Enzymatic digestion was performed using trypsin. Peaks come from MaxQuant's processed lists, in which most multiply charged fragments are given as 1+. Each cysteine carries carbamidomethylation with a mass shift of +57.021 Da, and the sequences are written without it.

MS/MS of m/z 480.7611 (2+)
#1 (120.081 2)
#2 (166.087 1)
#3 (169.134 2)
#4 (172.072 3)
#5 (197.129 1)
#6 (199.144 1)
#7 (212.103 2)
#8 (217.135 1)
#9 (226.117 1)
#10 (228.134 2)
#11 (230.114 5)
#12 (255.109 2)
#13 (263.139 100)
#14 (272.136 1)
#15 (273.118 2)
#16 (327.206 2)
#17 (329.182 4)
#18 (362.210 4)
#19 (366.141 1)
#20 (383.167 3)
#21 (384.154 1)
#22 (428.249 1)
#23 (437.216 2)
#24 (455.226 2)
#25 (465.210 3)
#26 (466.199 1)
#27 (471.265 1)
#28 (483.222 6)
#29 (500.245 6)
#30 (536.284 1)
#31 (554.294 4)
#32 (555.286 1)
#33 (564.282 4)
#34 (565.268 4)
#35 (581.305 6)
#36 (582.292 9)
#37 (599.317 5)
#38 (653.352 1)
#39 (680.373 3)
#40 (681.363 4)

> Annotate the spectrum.
mz,ion
263.139,y2
582.292,b6-17
500.245,b5
581.305,b6-18
483.222,b5-17
599.317,b6
230.114,internal TQ
329.182,internal TQV
362.210,y3
681.363,b7-17
680.373,b7-18
172.072,b2
383.167,b4-18
212.103,internal TQ-18
120.081,imm(F)
273.118,b3
228.134,internal QV
255.109,b3-18
169.134,internal VP-28
199.144,internal VV
384.154,b4-17
166.087,y1
428.249,internal TQVV
197.129,internal VP

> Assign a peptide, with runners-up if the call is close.
GNTQVVVPF (99%)

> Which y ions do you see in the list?
y1, y2 and y3.

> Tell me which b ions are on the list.
b2, b3, b5 and b6.

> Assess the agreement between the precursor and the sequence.
That is an error of 0.0 ppm, since the calculated m/z is 480.7611.